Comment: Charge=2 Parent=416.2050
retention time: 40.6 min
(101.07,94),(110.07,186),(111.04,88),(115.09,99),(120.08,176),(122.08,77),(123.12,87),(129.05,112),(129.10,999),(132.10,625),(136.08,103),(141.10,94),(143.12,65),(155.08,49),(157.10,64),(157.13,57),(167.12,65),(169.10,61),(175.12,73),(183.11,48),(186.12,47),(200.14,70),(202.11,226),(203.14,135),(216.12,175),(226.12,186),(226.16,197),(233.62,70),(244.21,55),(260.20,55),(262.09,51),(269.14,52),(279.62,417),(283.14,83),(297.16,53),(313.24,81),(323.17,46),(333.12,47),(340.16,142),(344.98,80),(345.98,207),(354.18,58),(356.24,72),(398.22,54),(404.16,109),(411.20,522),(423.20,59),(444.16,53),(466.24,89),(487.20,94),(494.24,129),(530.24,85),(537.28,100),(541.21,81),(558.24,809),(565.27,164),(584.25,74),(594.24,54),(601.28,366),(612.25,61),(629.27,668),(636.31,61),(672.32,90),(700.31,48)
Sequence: APQGGM[Oxidation]AAL 0.80 / NPQAM[Oxidation]AAL 0.15
More than one sequence is compatible with the scan.
Fragment ions (top candidate): 132.10 y1 +L | 203.14 y2 +A | 169.10 b2 +AP | 297.16 b3 +Q | 354.18 b4 +G | 411.20 b5 +G | 558.24 b6 +M[Oxidation] | 629.27 b7 +A | 700.31 b8 +A | 494.24 b6-CH4SO | 541.21 b6-NH3 | 565.27 b7-CH4SO | 612.25 b7-NH3 | 636.31 b8-CH4SO | 141.10 a2 | 530.24 a6 | 601.28 a7 | 672.32 a8 | 262.09 int. GGM[Oxidation] | 283.14 int. PQG | 333.12 int. GGM[Oxidation]A | 340.16 int. PQGG | 487.20 int. PQGGM[Oxidation] | 101.07 immonium Q

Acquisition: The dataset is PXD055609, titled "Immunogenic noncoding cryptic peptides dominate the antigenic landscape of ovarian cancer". The analysed material came from Homo sapiens. Sample conditions: clinical group: metastatic ovarian cancer; extract: HLA class I immunopeptidome. These peptides were analyzed without prior protease digestion. Instrument: Orbitrap Eclipse, HCD.